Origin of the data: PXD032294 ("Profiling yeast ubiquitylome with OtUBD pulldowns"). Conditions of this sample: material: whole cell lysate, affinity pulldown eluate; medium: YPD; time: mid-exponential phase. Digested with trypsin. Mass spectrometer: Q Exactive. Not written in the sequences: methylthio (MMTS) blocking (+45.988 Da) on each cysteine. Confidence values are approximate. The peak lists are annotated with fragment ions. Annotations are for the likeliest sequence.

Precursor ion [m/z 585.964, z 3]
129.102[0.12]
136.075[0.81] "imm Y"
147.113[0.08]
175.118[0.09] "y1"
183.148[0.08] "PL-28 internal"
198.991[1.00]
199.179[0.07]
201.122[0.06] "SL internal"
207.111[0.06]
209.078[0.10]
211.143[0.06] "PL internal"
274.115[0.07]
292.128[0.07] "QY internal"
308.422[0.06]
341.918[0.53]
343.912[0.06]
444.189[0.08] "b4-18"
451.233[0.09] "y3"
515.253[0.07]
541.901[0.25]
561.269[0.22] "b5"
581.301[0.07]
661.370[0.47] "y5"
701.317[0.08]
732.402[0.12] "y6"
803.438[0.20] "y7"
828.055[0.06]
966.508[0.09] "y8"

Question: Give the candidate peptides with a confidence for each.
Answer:
* M[+15.9949]NSLVTQYAAPLFER: almost certain

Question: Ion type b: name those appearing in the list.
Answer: b5.